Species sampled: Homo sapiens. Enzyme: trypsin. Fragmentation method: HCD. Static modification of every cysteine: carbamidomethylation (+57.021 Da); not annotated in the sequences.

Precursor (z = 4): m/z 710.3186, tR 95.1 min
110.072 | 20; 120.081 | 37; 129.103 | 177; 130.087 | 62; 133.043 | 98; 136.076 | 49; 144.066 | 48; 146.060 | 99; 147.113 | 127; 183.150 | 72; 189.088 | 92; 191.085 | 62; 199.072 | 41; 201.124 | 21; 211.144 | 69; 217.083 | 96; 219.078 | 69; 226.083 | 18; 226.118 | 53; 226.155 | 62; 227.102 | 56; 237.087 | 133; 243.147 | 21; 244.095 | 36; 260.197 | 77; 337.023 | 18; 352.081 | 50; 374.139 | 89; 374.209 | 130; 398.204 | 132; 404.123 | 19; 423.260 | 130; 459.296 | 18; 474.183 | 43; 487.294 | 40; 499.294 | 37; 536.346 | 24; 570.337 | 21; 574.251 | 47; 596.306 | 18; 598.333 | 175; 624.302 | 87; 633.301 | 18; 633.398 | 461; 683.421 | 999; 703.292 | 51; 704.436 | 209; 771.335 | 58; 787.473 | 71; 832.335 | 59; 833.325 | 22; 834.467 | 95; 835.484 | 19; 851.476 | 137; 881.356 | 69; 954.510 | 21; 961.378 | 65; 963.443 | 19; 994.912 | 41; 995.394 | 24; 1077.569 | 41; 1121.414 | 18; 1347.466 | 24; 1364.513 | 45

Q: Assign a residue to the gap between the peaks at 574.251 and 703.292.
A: Observed 129.041, residue mass 129.043, matched to glutamate (E).

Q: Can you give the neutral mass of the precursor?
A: M = (m/z − 1.00728) × 4 = 2837.245 Da.

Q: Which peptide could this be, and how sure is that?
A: DTNKDEEECNEPKGDPEM[Oxidation]APIYLK
Confidence: near certain

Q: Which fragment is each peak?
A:
mz,ion
147.11,y_1
260.20,y_2
423.26,y_3
536.35,y_4
633.40,y_5
704.44,y_6
851.48,y_7
1077.57,y_9
217.08,b_2
574.25,b_5
703.29,b_6
832.34,b_7
961.38,b_8
1121.41,b_9
1364.51,b_11
881.36,b_15 2+
129.10,y_1-H2O
130.09,y_1-NH3
787.47,y_7-CH4SO
199.07,b_2-H2O
1347.47,b_11-NH3
189.09,a_2
374.14,internal-PEM[Oxidation]
374.21,internal-PIY
398.20,internal-PKGD
404.12,internal-ECN
487.29,internal-PIYL
624.30,internal-PKGDPE
133.04,immonium C(cam)
136.08,immonium Y